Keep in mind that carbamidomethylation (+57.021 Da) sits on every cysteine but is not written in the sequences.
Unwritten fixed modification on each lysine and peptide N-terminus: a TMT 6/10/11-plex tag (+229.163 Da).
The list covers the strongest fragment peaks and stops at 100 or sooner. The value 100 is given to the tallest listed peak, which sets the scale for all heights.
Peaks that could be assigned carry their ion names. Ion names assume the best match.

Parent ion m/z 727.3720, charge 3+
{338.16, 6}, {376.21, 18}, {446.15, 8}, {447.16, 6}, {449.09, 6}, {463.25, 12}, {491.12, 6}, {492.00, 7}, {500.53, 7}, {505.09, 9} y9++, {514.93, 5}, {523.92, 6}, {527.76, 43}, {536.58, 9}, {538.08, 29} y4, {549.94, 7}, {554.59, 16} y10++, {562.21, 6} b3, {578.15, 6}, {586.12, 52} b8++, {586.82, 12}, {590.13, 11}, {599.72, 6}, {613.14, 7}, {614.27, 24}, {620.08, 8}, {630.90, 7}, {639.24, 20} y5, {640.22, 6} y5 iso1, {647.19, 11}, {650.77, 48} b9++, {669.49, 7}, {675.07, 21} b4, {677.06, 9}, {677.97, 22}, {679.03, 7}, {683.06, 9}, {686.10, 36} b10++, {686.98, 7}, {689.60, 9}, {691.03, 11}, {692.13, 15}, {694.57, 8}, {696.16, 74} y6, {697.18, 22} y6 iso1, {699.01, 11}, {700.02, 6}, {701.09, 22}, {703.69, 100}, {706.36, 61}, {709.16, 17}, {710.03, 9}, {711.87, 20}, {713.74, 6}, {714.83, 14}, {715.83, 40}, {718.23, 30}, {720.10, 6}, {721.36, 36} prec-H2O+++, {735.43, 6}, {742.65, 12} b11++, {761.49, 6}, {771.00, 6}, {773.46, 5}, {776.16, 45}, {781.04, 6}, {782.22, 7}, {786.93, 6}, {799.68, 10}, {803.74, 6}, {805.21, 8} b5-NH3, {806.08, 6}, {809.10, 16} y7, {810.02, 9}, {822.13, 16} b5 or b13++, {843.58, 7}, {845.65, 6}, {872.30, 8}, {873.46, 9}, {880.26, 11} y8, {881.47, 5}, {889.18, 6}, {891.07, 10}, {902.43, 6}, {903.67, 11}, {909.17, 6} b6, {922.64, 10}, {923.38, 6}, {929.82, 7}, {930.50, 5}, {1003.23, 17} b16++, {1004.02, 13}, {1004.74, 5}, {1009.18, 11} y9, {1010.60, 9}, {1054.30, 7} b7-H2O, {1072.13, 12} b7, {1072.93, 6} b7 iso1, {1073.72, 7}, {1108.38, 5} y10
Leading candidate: SNMIFSYVEAIGTPEHR (very high)
Theoretical neutral mass: 2179.0935 Da | Precursor error: +0.3 ppm | Explained intensity: 35% | Bonds covered: 11 of 16 | Taxon: Mus musculus | Observed mass: 2179.094 Da | Residues the ladder does not order: S1-M3, F5-S6, P14-H16

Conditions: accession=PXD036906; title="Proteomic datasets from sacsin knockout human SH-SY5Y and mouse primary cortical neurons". Sample origin: Mus musculus. Cleaved with trypsin. Fragment ions were generated by CID. Fragment tolerance: 0.5 m/z.